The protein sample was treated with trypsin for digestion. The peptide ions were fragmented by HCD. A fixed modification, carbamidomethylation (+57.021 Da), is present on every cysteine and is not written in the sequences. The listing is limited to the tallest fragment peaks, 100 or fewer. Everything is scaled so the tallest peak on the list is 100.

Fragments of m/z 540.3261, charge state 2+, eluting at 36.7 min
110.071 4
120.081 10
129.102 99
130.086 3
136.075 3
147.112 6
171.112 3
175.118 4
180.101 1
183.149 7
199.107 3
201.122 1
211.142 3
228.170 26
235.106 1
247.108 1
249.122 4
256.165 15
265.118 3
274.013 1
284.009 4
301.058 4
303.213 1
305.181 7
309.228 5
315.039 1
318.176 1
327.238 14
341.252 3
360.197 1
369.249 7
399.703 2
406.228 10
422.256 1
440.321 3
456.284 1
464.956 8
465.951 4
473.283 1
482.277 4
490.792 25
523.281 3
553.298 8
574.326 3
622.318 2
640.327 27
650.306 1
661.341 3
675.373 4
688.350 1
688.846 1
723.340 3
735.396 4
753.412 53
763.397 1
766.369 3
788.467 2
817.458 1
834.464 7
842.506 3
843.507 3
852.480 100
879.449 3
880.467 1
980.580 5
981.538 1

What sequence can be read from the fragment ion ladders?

Converting the precursor at m/z 540.3261 (2+) to neutral mass gives 1078.638 Da.

In the y series, reading runs from the C-terminus and begins at water plus a proton (19.018):
y1 147.112: +128.094 = K
y3 305.181: +158.069 = a gap (could be A + S, or G + T, in either order)
y4 406.228: +101.047 = T
y5 553.298: +147.070 = F
y6 640.327: +87.029 = S
y7 753.412: +113.085 = L/I
y8 852.480: +99.068 = V
y9 980.580: +128.100 = K
Mass difference, last y ion to MH+: 99.06 = V

We read the b series from the N-terminus, starting from a proton (1.007):
b2 228.170: +227.163 = a gap (could be K + V, in either order)
b3 327.238: +99.068 = V
b4 440.321: +113.083 = L/I

Partial sequence: VKVLSFT<158.069>K. Each L may be isoleucine.

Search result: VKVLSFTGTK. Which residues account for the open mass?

The gap of 158.069 is GT, calculated 158.069.
Calculated mass 1078.639 Da; observed 1078.638 Da.

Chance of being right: 99%
Matched peaks:
m/z 120.081: imm. F
m/z 129.102: y1-H2O
m/z 130.086: y1-NH3
m/z 147.112: y1
m/z 201.122: int. LS
m/z 211.142: b2-NH3
m/z 228.170: b2
m/z 235.106: int. SF
m/z 249.122: int. FT
m/z 305.181: y3
m/z 309.228: b3-H2O
m/z 327.238: b3
m/z 341.252: int. KVL
m/z 406.228: y4
m/z 440.321: b4
m/z 482.277: y9-NH3++
m/z 490.792: y9++
m/z 553.298: y5
m/z 622.318: y6-H2O
m/z 640.327: y6
m/z 735.396: y7-H2O
m/z 753.412: y7
m/z 834.464: y8-H2O
m/z 852.480: y8
m/z 980.580: y9